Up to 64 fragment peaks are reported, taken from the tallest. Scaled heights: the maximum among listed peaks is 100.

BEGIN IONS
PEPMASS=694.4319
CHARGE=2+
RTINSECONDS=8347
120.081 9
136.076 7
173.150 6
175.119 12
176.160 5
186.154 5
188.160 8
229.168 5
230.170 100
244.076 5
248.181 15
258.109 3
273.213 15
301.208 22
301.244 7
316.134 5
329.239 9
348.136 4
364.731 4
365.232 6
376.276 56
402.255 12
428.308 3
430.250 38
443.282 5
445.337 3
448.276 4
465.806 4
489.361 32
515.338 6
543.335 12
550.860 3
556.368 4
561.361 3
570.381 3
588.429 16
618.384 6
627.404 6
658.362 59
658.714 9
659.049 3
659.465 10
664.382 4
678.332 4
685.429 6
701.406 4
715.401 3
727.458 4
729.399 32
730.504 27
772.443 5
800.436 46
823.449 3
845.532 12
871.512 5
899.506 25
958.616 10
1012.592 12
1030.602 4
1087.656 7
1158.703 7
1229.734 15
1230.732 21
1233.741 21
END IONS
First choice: [+229.1629]-AELDAAVLK[+229.1629] (high)
Modifications: a TMT 6/10/11-plex tag on the N-terminus and a TMT 6/10/11-plex tag on K9
Elemental formula: C57[13C]8H112N12[15N]2O18
Mass error: +0.3 ppm
Explained intensity: 69%
Backbone bonds with an ion: 8 of 8
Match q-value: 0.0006
From protein: Putative GTP-binding protein 6 (GTPBP6, O43824)
Position in protein: 449-457
Species: Homo sapiens
Stretches of unproven order: none
What each peak is: 376.276 y1; 489.361 y2; 588.429 y3; 659.465 y4; 730.504 y5; 845.532 y6; 958.616 y7; 1087.656 y8; 301.208 b1; 430.250 b2; 543.335 b3; 658.362 b4; 729.399 b5; 800.436 b6; 899.506 b7; 1012.592 b8; 273.213 a1; 402.255 a2; 515.338 a3; 701.406 a5; 772.443 a6; 871.512 a7; 685.429 precursor-H2O 2+; 258.109 internal DAA; 230.170 intact tag

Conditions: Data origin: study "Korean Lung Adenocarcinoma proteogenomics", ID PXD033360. Sample source (organism): Homo sapiens. The sample: material: lung tissue; clinical group: never-smoker lung adenocarcinoma without EGFR or ALK alteration; extract: tryptic peptides, high-pH reversed-phase fraction, global proteome; fraction: 10. The proteins had been digested by trypsin. Data were collected with HCD fragmentation on Q Exactive.